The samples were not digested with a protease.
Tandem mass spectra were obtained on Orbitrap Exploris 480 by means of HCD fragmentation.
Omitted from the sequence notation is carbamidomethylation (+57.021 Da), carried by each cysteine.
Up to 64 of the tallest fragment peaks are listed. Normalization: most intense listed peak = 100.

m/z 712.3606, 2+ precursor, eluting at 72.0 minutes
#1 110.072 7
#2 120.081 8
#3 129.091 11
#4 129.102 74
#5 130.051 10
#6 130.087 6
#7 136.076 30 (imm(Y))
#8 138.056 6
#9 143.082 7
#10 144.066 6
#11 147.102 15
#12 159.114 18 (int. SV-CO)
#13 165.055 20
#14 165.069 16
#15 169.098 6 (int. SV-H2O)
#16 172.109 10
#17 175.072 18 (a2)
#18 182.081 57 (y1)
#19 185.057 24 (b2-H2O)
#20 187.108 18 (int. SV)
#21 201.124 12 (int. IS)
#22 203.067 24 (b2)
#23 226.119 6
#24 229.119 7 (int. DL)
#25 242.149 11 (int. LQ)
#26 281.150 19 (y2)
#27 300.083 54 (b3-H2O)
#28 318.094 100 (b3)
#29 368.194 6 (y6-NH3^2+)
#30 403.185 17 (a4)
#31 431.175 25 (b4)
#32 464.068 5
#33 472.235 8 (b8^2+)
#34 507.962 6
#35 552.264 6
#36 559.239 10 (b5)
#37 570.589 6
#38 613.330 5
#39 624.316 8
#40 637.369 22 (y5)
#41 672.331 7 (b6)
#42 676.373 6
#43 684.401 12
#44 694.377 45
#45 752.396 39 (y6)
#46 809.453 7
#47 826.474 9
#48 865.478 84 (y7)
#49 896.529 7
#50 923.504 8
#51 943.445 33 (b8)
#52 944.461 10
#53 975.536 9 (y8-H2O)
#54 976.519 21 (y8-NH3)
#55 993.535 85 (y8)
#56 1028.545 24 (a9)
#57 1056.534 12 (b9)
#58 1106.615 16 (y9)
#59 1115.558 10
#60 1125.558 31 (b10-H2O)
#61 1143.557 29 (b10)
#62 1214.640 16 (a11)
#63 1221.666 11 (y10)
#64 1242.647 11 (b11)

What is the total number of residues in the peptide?
12 amino acid residues.

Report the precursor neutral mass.
(m/z − 1.00728) × 2 = 1422.707 Da.

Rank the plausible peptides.
DSDLQLDRISVY, 99%

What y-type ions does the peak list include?
y1, y2, y5, y6, y7, y8, y9 and y10.

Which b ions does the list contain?
b2, b3, b4, b5, b6, b8, b9, b10 and b11.

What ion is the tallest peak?
m/z 318.094 is b3: the first 3 residues (DSD), charge 1+.

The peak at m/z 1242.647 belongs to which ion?
You are looking at b11 at m/z 1242.647, which corresponds to the first 11 residues (DSDLQLDRISV), charge 1+.